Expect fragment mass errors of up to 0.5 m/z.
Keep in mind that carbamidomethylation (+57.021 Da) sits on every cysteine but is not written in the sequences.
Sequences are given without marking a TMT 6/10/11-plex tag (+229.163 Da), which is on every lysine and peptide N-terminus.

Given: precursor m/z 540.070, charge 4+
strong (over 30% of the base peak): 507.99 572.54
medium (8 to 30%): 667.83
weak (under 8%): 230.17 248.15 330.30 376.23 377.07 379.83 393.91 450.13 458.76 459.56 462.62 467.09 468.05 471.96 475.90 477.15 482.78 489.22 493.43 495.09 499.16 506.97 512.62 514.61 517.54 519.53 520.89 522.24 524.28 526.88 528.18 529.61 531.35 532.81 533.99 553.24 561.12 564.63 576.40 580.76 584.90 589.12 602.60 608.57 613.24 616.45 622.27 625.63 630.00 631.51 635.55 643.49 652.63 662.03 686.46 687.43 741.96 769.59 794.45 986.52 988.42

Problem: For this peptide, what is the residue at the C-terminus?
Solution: That is arginine (R).

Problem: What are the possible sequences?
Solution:
- ALRSEIDPLKVAACR 99%

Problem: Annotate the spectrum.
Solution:
393.91	b(5)^2
507.99	b(7)^2
572.54	y(8)^2
576.40	y(5)
630.00	y(9)^2
686.46	y(10)^2

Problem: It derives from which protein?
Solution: DNA mismatch repair protein HSM3 (HSM3, P38348), residues 104 to 118.

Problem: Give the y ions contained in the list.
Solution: y5, y8, y9 and y10.

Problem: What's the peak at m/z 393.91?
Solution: At m/z 393.91 the ion is b(5)^2, which denotes the first 5 residues (ALRSE), charge 2+.